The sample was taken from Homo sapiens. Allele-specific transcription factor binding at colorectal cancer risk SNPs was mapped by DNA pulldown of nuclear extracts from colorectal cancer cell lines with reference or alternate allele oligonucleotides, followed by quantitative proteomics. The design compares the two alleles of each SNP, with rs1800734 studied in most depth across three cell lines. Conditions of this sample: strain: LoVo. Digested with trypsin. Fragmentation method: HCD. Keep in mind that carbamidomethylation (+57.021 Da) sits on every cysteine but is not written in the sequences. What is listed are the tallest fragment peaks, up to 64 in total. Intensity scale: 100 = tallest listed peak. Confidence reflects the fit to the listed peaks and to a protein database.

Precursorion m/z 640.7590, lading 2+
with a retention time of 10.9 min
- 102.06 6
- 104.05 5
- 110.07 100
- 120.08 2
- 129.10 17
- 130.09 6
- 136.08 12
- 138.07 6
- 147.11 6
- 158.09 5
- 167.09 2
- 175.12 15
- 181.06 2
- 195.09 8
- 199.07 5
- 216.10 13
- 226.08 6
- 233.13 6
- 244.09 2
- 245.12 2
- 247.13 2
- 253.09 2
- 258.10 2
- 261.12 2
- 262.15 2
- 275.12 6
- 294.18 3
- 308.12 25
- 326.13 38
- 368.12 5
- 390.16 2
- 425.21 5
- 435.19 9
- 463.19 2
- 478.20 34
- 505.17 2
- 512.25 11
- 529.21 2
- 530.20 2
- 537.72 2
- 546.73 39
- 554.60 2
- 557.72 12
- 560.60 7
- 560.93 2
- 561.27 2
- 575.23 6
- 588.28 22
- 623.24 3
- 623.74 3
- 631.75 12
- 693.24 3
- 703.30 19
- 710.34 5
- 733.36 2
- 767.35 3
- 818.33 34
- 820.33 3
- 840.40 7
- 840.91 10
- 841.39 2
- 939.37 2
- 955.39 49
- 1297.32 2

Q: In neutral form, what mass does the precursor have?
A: The value is 1279.503 Da, the product of (m/z − 1.00728) and 2.

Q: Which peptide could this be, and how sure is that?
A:
  MGHHDDYYSR: 0.99

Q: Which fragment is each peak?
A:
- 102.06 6 ?
- 104.05 5 imm(M)
- 110.07 100 imm(H)
- 120.08 2 ?
- 129.10 17 ?
- 130.09 6 ?
- 136.08 12 imm(Y)
- 138.07 6 ?
- 147.11 6 ?
- 158.09 5 y1-NH3
- 167.09 2 internal-GH-CO
- 175.12 15 y1
- 181.06 2 ?
- 195.09 8 internal-GH
- 199.07 5 ?
- 216.10 13 ?
- 226.08 6 ?
- 233.13 6 ?
- 244.09 2 ?
- 245.12 2 y2-NH3
- 247.13 2 internal-HH-CO
- 253.09 2 internal-HD
- 258.10 2 ?
- 261.12 2 ?
- 262.15 2 y2
- 275.12 6 internal-HH
- 294.18 3 ?
- 308.12 25 b3-H2O
- 326.13 38 b3
- 368.12 5 internal-HDD
- 390.16 2 ?
- 425.21 5 y3
- 435.19 9 a4
- 463.19 2 b4
- 478.20 34 y7++
- 505.17 2 internal-HHDD
- 512.25 11 ?
- 529.21 2 ?
- 530.20 2 ?
- 537.72 2 y8-H2O++
- 546.73 39 y8++
- 554.60 2 ?
- 557.72 12 ?
- 560.60 7 ?
- 560.93 2 ?
- 561.27 2 ?
- 575.23 6 y9++
- 588.28 22 y4
- 623.24 3 ?
- 623.74 3 ?
- 631.75 12 precursor-H2O++
- 693.24 3 b6
- 703.30 19 y5
- 710.34 5 ?
- 733.36 2 ?
- 767.35 3 ?
- 818.33 34 y6
- 820.33 3 ?
- 840.40 7 ?
- 840.91 10 ?
- 841.39 2 ?
- 939.37 2 ?
- 955.39 49 y7
- 1297.32 2 ?